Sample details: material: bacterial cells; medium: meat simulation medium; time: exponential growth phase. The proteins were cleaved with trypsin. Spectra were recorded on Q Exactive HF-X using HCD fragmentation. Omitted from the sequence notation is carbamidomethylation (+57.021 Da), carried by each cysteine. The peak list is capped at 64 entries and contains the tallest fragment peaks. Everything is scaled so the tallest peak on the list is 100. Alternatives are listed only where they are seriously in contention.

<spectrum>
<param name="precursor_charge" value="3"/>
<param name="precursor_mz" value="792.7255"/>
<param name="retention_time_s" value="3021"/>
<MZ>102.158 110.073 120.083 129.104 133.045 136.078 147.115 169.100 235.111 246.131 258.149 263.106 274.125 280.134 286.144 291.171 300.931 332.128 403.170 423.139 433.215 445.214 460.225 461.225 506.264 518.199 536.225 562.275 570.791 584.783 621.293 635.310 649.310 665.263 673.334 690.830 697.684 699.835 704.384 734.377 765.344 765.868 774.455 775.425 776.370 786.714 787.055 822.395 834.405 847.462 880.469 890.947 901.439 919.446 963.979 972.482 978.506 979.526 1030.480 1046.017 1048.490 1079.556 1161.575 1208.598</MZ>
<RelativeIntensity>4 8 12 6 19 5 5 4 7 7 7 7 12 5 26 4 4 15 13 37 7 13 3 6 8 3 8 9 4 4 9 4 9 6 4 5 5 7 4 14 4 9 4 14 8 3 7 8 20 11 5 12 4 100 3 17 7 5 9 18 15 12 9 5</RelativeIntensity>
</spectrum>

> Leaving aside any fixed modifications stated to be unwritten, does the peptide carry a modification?
Negative.

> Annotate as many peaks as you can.
110.073 (immonium H), 120.083 (immonium F), 129.104 (y1-H2O+), 136.078 (immonium Y), 147.115 (y1+), 258.149 (a3+), 286.144 (b3+), 291.171 (y3+), 433.215 (b4+), 506.264 (y5+), 584.783 (b10++), 621.293 (y6+), 649.310 (b11++), 673.334 (y12++), 690.830 (b12-H2O++), 697.684 (y18+++), 699.835 (b12++), 734.377 (y7+), 765.868 (y14++), 786.714 (p-H2O+++), 787.055 (p-NH3+++), 834.405 (y15++), 847.462 (y8+), 890.947 (y16++), 972.482 (y17++), 978.506 (y9+), 1046.017 (y18++), 1079.556 (y10+), 1208.598 (y11+)

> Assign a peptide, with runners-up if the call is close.
DGLFYLHGQHETMLLDNTGSK
Assignment confidence: high